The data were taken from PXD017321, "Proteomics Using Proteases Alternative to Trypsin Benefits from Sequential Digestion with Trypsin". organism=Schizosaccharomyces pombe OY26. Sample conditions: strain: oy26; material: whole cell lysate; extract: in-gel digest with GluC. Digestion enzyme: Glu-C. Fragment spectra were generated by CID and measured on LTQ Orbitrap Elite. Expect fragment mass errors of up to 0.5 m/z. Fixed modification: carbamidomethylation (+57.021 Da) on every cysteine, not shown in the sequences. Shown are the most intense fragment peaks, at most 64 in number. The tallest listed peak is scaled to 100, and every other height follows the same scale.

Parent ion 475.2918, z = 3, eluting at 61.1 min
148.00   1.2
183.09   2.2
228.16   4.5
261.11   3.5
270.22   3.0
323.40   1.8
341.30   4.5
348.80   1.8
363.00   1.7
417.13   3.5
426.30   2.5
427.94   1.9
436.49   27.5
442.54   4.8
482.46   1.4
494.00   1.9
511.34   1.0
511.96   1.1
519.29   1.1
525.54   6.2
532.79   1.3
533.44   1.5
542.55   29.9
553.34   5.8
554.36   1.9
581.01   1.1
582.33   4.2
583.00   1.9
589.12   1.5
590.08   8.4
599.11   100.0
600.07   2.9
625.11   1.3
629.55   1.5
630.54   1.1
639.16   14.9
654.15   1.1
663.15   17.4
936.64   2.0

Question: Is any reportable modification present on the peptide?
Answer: Negative.

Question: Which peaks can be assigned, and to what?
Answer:
| m/z | ion |
|---|---|
| 228.16 | b2 |
| 261.11 | y2 |
| 341.30 | b3 |
| 436.49 | y7²⁺ |
| 442.54 | y11³⁺ |
| 542.55 | y9²⁺ |
| 553.34 | b5 |
| 554.36 | b5 isotope |
| 582.33 | b10²⁺ |
| 590.08 | y10-H2O²⁺ |
| 599.11 | y10²⁺ |
| 639.16 | b11²⁺ |
| 663.15 | y11²⁺ |

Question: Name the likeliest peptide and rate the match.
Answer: VKLPDNKRLVLE
Confidence: 99%

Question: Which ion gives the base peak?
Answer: Ion y10²⁺ is the peak at m/z 599.11: the last 10 residues (LPDNKRLVLE), charge 2+.

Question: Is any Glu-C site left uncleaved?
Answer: None present.

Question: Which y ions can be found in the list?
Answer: y2, y7, y9, y10 and y11.